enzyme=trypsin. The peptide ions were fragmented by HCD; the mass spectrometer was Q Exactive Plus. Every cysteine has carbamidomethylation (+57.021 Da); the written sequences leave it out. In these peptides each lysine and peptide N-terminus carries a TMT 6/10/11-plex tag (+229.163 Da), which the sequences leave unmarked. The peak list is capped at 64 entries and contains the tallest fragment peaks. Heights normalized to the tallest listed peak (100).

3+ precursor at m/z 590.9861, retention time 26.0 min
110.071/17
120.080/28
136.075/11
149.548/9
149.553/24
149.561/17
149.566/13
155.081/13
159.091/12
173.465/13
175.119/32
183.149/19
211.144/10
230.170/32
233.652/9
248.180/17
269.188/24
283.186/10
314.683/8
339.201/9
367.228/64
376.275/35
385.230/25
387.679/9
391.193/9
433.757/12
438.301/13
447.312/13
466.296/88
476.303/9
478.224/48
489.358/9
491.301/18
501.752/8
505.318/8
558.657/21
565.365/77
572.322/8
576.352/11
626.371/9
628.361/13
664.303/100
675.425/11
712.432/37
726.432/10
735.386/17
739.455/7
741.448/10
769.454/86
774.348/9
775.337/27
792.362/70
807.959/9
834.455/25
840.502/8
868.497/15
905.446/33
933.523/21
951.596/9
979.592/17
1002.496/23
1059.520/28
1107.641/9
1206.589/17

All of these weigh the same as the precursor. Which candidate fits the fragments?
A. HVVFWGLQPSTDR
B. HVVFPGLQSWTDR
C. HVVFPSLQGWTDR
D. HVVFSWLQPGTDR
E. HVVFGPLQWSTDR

Chosen: E (HVVFGPLQWSTDR). Counting the matched b and y ions gives 11 for A, 16 for B, 10 for C, 10 for D and 21 for E.

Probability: 0.99
Fragment annotation: y(1) +R (175.119), y(3) +TD (391.193), y(4) +S (478.224), y(5) +W (664.303), y(6) +Q (792.362), y(7) +L (905.446), y(8) +P (1002.496), y(8)++ (501.752), y(9) +G (1059.520), y(10) +F (1206.589), b(1) +H (367.228), b(2) +V (466.296), b(2)++ (233.652), b(3) +V (565.365), b(3)++ (283.186), b(4) +F (712.432), b(5) +G (769.454), b(5)++ (385.230), b(6)++ +P (433.757), b(7) +L (979.592), b(8) +Q (1107.641), y(6)-H2O (774.348), y(6)-NH3 (775.337), y(6)-H2O++ (387.679), a(2) (438.301), a(7) (951.596), internal-GP (155.081), internal-PL-CO (183.149), internal-PL (211.144), internal-PLQ (339.201), imm(H) (110.071), imm(F) (120.080), imm(W) (159.091), cleaved tag (230.170)